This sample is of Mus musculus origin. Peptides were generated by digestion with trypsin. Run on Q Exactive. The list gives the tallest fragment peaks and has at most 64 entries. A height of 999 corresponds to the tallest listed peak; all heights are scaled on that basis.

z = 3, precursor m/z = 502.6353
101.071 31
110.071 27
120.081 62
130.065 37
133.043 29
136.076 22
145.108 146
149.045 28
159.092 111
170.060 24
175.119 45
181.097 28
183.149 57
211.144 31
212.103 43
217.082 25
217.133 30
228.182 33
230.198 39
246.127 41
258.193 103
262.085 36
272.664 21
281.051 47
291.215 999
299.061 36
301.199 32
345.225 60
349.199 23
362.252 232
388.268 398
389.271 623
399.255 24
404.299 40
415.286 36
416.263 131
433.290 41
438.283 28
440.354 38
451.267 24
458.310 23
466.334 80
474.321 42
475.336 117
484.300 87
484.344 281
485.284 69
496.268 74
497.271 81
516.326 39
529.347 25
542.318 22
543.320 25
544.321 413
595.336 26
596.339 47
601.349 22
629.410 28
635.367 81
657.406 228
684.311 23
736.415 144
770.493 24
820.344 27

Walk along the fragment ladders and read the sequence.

Precursor record: m/z 502.6353 | charge 3+ | neutral mass 1504.884 Da.

The y ladder begins at 19.018 (water plus a proton) and is read from the C-terminus:
y1 291.215: +272.197 = K(+144.10)
y2 362.252: +71.037 = A
y3 475.336: +113.084 = L/I
y4 635.367: +160.031 = C(+57.02)
y5 736.415: +101.048 = T
Difference between MH+ and the last y ion: 769.48 = an unread stretch

Start at 1.007 (a proton) and follow the b series from the N-terminus:
b2 345.225: +344.218 = a gap, perhaps L/I + S, or T + V, after taking off the terminal +144.10
b3 416.263: +71.038 = A
b4 544.321: +128.058 = Q
b5 657.406: +113.085 = L/I
b6 770.493: +113.087 = L/I

So far the sequence reads (344.218 Da)AQLLTC[Carbamidomethyl]LAK[iTRAQ4plex], with masses in place of the unread parts. L stands for leucine or isoleucine, which have the same mass.

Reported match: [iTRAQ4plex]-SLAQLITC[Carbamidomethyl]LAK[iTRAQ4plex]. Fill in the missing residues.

Gap 344.218 -> [iTRAQ4plex]-SL (344.218)
Its calculated mass is 1504.889 Da, and the precursor gives 1504.884.

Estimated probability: 0.98
Interpreted peaks: 291.22 y1, 362.25 y2, 475.34 y3, 635.37 y4, 736.42 y5, 345.23 b2, 416.26 b3, 544.32 b4, 657.41 b5, 770.49 b6, 458.31 y3-NH3, 388.27 a3, 516.33 a4, 629.41 a5, 262.09 int(TC[Carbamidomethyl]), 101.07 imm(Q), 133.04 imm(C(cam)), 145.11 intact tag